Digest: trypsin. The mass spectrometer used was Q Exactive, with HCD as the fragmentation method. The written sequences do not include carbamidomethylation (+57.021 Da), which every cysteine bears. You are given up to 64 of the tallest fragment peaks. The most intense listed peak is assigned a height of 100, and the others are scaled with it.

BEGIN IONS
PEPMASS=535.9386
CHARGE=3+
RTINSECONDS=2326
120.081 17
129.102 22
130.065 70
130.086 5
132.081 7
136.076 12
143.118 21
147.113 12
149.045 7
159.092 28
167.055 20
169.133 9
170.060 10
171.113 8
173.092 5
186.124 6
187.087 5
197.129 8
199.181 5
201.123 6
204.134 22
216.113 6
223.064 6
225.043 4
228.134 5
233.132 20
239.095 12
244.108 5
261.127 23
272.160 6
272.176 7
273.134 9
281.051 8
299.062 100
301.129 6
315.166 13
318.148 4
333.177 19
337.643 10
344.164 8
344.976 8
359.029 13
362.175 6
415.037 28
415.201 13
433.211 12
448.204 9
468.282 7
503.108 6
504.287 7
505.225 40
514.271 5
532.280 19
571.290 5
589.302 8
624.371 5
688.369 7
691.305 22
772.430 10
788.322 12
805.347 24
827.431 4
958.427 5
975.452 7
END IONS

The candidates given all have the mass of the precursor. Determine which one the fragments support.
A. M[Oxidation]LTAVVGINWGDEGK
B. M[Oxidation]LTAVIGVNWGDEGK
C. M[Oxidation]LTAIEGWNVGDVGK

Option: A; peptide: M[Oxidation]LTAVVGINWGDEGK. Looking at matched b and y ions, we get 13 for A, 11 for B and 6 for C.

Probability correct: 0.99
Matched peaks: 129.102 (y1-H2O), 130.086 (y1-NH3), 143.118 (internal AV-CO), 147.113 (y1), 159.092 (immonium W), 171.113 (internal AV), 173.092 (internal TA), 186.124 (y2-H2O), 197.129 (b2-CH4SO), 204.134 (y2), 228.134 (internal IN), 233.132 (a2), 244.108 (y5-H2O++), 261.127 (b2), 272.160 (internal TAV), 273.134 (internal NW-CO), 301.129 (internal NW), 315.166 (y3-H2O), 333.177 (y3), 337.643 (y6-NH3++), 344.164 (b3-H2O), 362.175 (b3), 415.201 (b4-H2O), 433.211 (b4), 448.204 (y4), 468.282 (b5-CH4SO), 504.287 (a5), 505.225 (y5), 514.271 (b5-H2O), 532.280 (b5), 624.371 (b7-CH4SO), 688.369 (b7), 691.305 (y6), 788.322 (y7-NH3), 805.347 (y7), 958.427 (y9-NH3), 975.452 (y9)